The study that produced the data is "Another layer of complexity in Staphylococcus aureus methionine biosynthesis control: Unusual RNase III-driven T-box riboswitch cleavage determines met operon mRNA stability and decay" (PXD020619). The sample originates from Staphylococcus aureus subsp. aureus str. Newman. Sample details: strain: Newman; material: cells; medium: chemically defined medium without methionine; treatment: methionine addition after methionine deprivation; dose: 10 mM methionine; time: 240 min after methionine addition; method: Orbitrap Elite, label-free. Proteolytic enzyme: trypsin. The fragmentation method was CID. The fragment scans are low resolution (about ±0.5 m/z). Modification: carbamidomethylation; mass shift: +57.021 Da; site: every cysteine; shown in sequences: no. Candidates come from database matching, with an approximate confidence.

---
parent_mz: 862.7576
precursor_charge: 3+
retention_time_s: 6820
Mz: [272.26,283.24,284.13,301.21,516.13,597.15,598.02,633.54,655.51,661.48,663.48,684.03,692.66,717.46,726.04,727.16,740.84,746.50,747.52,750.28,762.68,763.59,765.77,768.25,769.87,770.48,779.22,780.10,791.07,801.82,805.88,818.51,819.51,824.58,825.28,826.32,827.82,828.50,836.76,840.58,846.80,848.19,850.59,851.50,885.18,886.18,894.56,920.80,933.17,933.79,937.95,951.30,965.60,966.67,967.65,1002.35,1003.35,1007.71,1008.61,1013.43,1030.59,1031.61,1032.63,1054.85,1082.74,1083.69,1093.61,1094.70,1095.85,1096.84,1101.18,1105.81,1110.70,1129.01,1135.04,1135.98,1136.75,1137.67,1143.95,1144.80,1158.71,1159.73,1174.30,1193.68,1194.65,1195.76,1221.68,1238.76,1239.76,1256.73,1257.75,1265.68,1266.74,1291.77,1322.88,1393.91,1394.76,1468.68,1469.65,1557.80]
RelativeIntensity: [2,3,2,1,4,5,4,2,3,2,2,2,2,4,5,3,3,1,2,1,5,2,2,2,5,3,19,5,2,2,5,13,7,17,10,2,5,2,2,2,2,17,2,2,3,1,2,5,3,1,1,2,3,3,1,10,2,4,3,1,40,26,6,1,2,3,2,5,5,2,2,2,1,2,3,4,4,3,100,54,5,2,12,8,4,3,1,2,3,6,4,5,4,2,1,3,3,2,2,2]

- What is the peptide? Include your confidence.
  DGKPWYFLEEKYPDYGNLVPR (0.99)

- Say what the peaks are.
  y6 = 655.51 | y7 = 818.51 | y9 = 1030.59 | y10 = 1193.68 | y11++ = 661.48 | y12++ = 726.04 | y15++ = 920.80 | y16++ = 1002.35 | y18++ = 1143.95 | y20+++ = 824.58 | b6 = 747.52 | b8 = 1007.71 | b9 = 1136.75 | b10 = 1265.68 | b11 = 1393.91 | b12++ = 779.22 | b14++ = 885.18 | b3-H2O = 283.24 | y7 isotope = 819.51 | b8 isotope = 1008.61 | y9 isotope = 1031.61 | b9 isotope = 1137.67 | y10 isotope = 1194.65 | b10 isotope = 1266.74 | b11 isotope = 1394.76

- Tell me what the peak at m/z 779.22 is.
  Assignment for m/z 779.22: b12++, i.e. the first 12 residues (DGKPWYFLEEKY), charge 2+.